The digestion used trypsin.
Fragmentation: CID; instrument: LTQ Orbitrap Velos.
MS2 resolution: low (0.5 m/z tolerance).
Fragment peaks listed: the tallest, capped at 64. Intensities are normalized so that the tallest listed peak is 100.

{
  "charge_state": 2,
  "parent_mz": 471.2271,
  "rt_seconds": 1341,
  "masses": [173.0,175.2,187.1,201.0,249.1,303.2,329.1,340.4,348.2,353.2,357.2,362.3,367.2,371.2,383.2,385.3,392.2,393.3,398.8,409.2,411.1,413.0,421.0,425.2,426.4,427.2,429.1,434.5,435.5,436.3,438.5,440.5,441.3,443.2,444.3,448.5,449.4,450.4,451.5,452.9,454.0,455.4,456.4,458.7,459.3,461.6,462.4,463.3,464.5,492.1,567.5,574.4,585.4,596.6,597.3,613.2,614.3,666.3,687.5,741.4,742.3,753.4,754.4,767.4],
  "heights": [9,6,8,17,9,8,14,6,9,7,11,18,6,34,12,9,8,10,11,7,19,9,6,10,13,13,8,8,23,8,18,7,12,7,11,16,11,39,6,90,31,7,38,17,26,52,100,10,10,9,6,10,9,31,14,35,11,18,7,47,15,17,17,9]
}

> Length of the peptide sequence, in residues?
Number of residues: 7.

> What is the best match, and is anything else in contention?
AEQYFQR
P(correct): 98%

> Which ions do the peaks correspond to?
173.0: a2, 175.2: y1, 201.0: b2, 303.2: y2, 329.1: b3, 371.2: y5^2+, 450.4: y3, 451.5: y3 M+1, 462.4: p-H2O^2+, 492.1: b4, 613.2: y4, 614.3: y4 M+1, 741.4: y5, 742.3: y5 M+1, 767.4: b6

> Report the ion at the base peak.
The peak at m/z 462.4 belongs to p-H2O^2+, i.e. the whole peptide after loss of water.

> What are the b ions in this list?
b2, b3, b4 and b6.